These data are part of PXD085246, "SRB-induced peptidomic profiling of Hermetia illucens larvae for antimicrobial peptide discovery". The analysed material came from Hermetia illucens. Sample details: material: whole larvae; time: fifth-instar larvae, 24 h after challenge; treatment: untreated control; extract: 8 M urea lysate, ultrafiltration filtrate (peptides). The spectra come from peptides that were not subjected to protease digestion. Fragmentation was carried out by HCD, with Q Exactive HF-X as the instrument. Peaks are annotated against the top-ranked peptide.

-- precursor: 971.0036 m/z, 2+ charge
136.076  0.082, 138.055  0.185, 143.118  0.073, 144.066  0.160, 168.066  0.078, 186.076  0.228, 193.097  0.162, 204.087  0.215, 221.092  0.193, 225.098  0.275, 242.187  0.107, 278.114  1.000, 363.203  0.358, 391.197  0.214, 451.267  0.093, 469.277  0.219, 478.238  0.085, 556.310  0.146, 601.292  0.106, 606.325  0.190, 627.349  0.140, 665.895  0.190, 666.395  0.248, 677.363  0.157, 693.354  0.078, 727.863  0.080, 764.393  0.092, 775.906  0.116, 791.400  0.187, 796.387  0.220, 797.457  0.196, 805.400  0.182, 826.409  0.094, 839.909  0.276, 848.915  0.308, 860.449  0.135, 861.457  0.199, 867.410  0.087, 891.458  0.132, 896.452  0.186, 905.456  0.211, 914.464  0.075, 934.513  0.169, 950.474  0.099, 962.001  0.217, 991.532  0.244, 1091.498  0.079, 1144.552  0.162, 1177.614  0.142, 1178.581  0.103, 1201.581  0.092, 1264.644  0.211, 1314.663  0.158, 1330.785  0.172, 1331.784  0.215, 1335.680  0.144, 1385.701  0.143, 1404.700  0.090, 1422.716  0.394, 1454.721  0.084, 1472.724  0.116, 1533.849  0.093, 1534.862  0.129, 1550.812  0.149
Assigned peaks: 469.277 y4, 556.310 y5, 627.349 y6, 797.457 y8, 934.513 y9, 991.532 y10, 1177.614 y11, 1264.644 y12, 1335.680 y13, 1422.716 y14, 1550.812 y15, 775.906 y15^2+, 221.092 b2, 278.114 b3, 391.197 b4, 606.325 b6, 677.363 b7, 764.393 b8, 950.474 b9, 1144.552 b11, 1201.581 b12, 601.292 b12^2+, 1314.663 b13, 1385.701 b14, 693.354 b14^2+, 1472.724 b15, 805.400 b16^2+, 848.915 b17^2+, 905.456 b18^2+, 451.267 y4-18, 1404.700 y14-18, 1454.721 b15-18, 727.863 b15-18^2+, 796.387 b16-18^2+, 839.909 b17-18^2+, 896.452 b18-18^2+, 193.097 a2, 363.203 a4, 962.001 parent-18^2+, 225.098 int SH, 242.187 int LK, 136.076 immonium Y
First choice: GYGLKSASWGHGIASHSLI
ID confidence: near certain
Modifications: none
Monoisotopic mass: 1939.9904 Da
Cleavages seen: 17 of 18
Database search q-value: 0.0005
Source protein: Uncharacterized protein (HERILL_LOCUS8358, A0A7R8URQ8)
Location: 592-610
Observed mass: 1939.993 Da
Order taken from the database: G1-Y2